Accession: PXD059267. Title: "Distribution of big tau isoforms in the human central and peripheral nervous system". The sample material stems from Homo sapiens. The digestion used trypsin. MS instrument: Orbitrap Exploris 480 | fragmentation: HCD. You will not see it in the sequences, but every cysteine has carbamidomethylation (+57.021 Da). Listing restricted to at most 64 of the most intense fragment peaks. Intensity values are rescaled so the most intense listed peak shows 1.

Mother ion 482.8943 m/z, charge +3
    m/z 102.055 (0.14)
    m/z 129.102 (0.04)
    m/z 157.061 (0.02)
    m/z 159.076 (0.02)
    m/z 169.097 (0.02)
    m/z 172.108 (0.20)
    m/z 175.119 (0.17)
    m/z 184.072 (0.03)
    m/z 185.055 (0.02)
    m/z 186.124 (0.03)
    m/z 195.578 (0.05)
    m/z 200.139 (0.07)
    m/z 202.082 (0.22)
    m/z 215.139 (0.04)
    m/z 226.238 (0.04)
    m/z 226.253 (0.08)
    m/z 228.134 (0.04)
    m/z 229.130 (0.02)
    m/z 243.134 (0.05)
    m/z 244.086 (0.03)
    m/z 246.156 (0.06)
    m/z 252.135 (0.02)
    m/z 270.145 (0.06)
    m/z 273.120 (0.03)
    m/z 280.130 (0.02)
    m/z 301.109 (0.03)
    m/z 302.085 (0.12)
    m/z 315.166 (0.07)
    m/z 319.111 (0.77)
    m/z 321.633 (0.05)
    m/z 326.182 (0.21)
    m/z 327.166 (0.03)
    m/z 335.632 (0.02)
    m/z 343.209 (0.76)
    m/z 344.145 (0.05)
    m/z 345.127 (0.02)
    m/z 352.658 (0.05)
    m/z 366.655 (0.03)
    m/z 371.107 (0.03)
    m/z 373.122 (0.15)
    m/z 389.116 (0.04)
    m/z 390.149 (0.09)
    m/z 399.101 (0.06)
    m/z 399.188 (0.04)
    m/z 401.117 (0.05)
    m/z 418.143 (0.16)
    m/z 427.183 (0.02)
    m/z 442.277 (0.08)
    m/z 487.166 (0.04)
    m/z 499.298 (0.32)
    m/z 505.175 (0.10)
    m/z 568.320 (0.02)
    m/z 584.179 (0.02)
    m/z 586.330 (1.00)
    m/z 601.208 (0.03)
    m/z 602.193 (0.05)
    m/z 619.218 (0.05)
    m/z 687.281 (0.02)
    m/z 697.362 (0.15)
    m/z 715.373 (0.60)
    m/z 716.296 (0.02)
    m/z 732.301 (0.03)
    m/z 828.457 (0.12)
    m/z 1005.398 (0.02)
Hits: unassigned
Measured neutral mass: 1445.661 Da